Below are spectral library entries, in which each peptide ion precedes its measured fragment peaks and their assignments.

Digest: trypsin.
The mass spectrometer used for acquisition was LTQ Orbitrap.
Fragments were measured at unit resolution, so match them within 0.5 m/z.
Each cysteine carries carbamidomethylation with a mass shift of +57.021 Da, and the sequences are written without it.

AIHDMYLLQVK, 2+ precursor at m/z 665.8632
206.9	2	?
228.1	1	?
234.9	2	?
246.1	3	y2
253.1	4	?
276.0	1	?
304.1	9	b3-H2O
305.3	1	?
322.1	8	b3
323.0	1	?
333.9	1	?
356.2	2	y3-H2O
357.1	3	y3-NH3
366.1	1	?
374.1	7	y3
437.1	6	b4
438.2	2	b4+i
469.9	1	?
487.2	11	y4
488.2	2	y4+i
516.0	1	?
522.1	1	?
534.2	3	?
540.1	2	a5
543.1	1	?
547.1	1	?
564.7	2	?
565.4	5	?
568.2	6	b5
569.2	3	?
573.7	100	y9^2
574.4	84	?
575.4	1	?
578.5	2	?
579.5	2	?
588.6	1	?
592.1	2	?
593.2	2	?
594.0	2	?
600.3	7	y5
601.4	2	y5+i
628.8	1	?
630.2	3	?
630.9	2	?
635.5	2	?
636.4	1	?
647.7	5	?
648.6	27	?
649.5	5	?
650.7	1	?
653.1	3	?
654.3	2	?
656.9	8	parent-H2O^2
657.9	3	?
703.3	2	?
731.2	12	b6
732.2	4	b6+i
762.8	1	?
763.4	12	y6
764.3	5	y6+i
775.2	1	?
787.4	3	?
788.2	2	?
789.1	2	?
808.2	3	?
809.3	2	?
810.4	2	?
822.0	2	?
824.0	2	?
830.3	1	?
831.1	22	?
831.9	4	?
844.2	11	b7
845.3	5	b7+i
846.4	3	?
872.5	2	?
880.3	9	?
880.9	9	?
881.6	5	?
894.3	11	y7
895.4	4	y7+i
896.5	3	?
901.4	1	?
921.9	2	?
957.2	14	b8
958.3	7	b8+i
959.2	2	?
974.5	1	?
1000.2	1	?
1009.3	23	y8
1010.4	14	y8+i
1011.3	4	?
1085.3	8	b9
1086.3	5	b9+i
1087.3	2	?
1146.3	7	?
1147.4	4	?
1184.2	7	?
1185.2	4	?
1186.4	2	?
Assignment confidence: 0.99